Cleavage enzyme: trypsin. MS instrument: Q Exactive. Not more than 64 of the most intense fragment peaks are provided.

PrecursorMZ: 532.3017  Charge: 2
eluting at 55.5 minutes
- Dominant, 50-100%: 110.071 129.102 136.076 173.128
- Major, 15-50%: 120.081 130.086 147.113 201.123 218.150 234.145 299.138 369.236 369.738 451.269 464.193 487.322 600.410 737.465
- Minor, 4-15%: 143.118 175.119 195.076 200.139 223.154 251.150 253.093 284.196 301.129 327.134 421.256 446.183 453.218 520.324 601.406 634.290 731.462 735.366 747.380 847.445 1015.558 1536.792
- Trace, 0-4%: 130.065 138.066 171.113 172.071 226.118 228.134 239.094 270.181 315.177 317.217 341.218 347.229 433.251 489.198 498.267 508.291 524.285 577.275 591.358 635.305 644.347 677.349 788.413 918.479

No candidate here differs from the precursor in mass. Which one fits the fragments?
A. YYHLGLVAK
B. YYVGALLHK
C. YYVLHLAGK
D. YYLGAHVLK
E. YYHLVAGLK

Answer: A (YYHLGLVAK). Matched b and y ions by option: 12 for A, 4 for B, 4 for C, 4 for D and 10 for E.

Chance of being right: 99%
Fragment assignments: immonium H at 110.071, y1-18 at 129.102, y1-17 at 130.086, immonium Y at 136.076, int(LG-28) at 143.118, y1 at 147.113, int(LG) at 171.113, y2-18 at 200.139, y2-17 at 201.123, y2 at 218.150, int(HL-28) at 223.154, int(HL) at 251.150, int(GLV) at 270.181, int(LGL) at 284.196, a2 at 299.138, int(YH) at 301.129, y3 at 317.217, b2 at 327.134, int(GLVA) at 341.218, y7^2 at 369.236, int(HLGL) at 421.256, b3-18 at 446.183, b3 at 464.193, y5 at 487.322, b4 at 577.275, y6 at 600.410, b5 at 634.290, y7 at 737.465, b6 at 747.380